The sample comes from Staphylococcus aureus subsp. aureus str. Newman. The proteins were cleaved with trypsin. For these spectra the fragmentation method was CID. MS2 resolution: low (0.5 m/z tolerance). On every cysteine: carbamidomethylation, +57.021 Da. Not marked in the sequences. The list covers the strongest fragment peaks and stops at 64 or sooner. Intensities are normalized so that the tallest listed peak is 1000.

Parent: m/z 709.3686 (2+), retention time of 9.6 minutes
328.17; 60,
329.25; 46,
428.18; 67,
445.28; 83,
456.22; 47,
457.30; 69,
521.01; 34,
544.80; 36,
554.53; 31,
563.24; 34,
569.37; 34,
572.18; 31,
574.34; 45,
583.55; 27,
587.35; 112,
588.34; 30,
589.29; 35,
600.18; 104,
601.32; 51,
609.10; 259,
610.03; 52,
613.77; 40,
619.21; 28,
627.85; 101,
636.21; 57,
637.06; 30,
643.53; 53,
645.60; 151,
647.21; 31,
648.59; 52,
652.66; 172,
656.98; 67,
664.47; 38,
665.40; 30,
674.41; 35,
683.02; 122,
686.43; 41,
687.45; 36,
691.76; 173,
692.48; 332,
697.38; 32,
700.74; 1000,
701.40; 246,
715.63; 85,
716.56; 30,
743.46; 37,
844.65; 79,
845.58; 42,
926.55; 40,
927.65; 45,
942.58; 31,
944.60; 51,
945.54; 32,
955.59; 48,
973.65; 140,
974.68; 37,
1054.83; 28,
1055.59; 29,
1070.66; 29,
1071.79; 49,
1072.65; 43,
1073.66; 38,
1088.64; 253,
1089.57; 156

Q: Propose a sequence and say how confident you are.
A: NSKDEEKLQQAK [99%]

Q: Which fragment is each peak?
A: 587.35: y5+ | 715.63: y6+ | 844.65: y7+ | 973.65: y8+ | 1088.64: y9+ | 609.10: y10++ | 652.66: y11++ | 445.28: b4+ | 574.34: b5+ | 944.60: b8+ | 457.30: y4-NH3+ | 955.59: y8-H2O+ | 1070.66: y9-H2O+ | 600.18: y10-H2O++ | 428.18: b4-NH3+ | 686.43: b6-NH3+ | 926.55: b8-H2O+ | 1055.59: b9-NH3+ | 700.74: p-H2O++ | 588.34: y5+ isotope | 716.56: y6+ isotope | 845.58: y7+ isotope | 945.54: b8+ isotope | 974.68: y8+ isotope | 1089.57: y9+ isotope

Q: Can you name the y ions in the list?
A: y5, y6, y7, y8, y9, y10 and y11.